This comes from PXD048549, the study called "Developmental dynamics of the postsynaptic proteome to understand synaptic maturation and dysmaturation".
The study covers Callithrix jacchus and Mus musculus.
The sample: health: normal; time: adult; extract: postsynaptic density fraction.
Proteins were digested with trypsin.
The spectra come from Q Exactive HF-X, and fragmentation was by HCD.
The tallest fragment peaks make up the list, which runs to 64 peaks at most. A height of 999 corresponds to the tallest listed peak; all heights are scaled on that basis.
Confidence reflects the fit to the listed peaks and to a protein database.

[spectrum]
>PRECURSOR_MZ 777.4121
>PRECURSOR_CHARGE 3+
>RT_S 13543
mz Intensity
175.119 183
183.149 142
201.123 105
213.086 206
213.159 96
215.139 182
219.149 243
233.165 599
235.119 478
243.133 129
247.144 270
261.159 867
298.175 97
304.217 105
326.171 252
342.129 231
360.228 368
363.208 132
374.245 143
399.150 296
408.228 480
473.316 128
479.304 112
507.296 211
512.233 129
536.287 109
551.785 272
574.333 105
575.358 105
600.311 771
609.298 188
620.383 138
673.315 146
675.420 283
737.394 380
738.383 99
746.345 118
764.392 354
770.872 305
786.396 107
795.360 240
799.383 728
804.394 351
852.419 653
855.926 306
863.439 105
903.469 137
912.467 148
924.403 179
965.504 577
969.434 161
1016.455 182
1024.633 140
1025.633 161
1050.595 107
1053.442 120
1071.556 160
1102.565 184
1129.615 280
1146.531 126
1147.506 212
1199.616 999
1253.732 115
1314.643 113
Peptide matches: {"FLFVLLGPEDPHIDYTQLGR": "99%"}
Calculated mass: 2329.2107 Da; Precursor error: +1.6 ppm; Matched intensity: 65%; Cleavages seen: 14 of 19; Stretches of unproven order: F1-L2, P8-E9, T16-G19
Peaks accounted for: 175.12 (y1); 574.33 (y5); 737.39 (y6); 852.42 (y7); 965.50 (y8); 1102.57 (y9); 551.79 (y9^2); 1199.62 (y10); 600.31 (y10^2); 1314.64 (y11); 770.87 (y13^2); 799.38 (y14^2); 855.93 (y15^2); 912.47 (y16^2); 261.16 (b2); 408.23 (b3); 507.30 (b4); 620.38 (b5); 903.47 (y16-H2O^2); 233.17 (a2); 479.30 (a4); 213.09 (internal DP); 213.16 (internal VL); 219.15 (internal FV-CO); 235.12 (internal PH); 247.14 (internal FV); 342.13 (internal PED); 360.23 (internal LFV); 399.15 (internal GPED)